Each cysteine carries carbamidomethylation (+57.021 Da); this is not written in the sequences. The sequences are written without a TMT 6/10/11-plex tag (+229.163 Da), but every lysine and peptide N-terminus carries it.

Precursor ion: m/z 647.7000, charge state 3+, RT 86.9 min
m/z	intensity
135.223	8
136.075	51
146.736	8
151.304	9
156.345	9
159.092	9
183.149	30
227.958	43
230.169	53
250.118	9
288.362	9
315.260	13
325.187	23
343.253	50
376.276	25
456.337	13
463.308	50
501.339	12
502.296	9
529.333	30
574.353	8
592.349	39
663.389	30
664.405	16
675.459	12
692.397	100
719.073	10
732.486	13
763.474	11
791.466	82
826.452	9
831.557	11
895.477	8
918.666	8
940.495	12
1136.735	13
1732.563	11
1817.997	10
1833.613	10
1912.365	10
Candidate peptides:
* LWYVPINYAESK - 0.99
Molecular formula: C88[13C]8H143N17[15N]2O23
Calculated monoisotopic mass: 1940.0813 Da
Precursor error: -1.6 ppm
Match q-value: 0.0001
Protein match: Aminopeptidase (CG5839, Q8MRN5)
Peak labels:
135.223	8	unassigned
136.075	51	immonium Y
146.736	8	unassigned
151.304	9	unassigned
156.345	9	unassigned
159.092	9	immonium W
183.149	30	unassigned
227.958	43	unassigned
230.169	53	intact tag
250.118	9	unassigned
288.362	9	unassigned
315.260	13	a_1
325.187	23	internal PIN
343.253	50	b_1
376.276	25	y_1
456.337	13	unassigned
463.308	50	y_2
501.339	12	a_2
502.296	9	unassigned
529.333	30	b_2
574.353	8	unassigned
592.349	39	y_3
663.389	30	y_4
664.405	16	a_3
675.459	12	unassigned
692.397	100	b_3
719.073	10	unassigned
732.486	13	unassigned
763.474	11	a_4
791.466	82	b_4
826.452	9	y_5
831.557	11	unassigned
895.477	8	unassigned
918.666	8	unassigned
940.495	12	y_6
1136.735	13	unassigned
1732.563	11	unassigned
1817.997	10	unassigned
1833.613	10	unassigned
1912.365	10	unassigned

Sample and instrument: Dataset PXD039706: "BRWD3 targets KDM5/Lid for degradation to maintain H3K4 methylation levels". The sample was obtained from Drosophila melanogaster. Conditions of this sample: material: embryos; time: 18-24 h after egg laying; extract: anti-HA immunoprecipitation; mixed conditions: BRWD3-HA IP and Oregon-R control IP, 3 replicates each. Proteins were digested with trypsin. The mass spectrometer used was Orbitrap Fusion, with HCD as the fragmentation method.